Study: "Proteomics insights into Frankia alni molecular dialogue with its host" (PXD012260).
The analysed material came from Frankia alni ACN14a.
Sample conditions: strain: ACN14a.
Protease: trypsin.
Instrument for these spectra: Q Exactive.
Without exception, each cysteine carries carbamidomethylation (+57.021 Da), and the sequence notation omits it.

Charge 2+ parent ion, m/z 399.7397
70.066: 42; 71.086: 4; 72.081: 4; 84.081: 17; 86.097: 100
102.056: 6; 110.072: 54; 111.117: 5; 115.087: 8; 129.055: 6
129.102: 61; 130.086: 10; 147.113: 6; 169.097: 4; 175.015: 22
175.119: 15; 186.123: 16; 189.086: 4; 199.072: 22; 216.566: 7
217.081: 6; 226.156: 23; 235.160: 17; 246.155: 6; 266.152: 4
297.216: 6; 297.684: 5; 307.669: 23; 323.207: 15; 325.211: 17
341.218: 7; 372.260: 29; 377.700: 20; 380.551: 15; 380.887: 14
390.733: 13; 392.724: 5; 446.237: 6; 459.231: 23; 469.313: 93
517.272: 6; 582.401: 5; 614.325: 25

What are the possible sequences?
1) ESLPPKK, 90%

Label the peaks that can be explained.
P immonium = 70.07 | K-NH3 immonium = 84.08 | L/I immonium = 86.10 | a1 = 102.06 | y1-H2O = 129.10 | y1-NH3 = 130.09 | y1 = 147.11 | a2 = 189.09 | b2-H2O = 199.07 | b2 = 217.08 | int. PK = 226.16 | y4^2 = 235.16 | int. PPK = 323.21 | y3 = 372.26 | p-H2O^2 = 390.73 | y4 = 469.31 | y5 = 582.40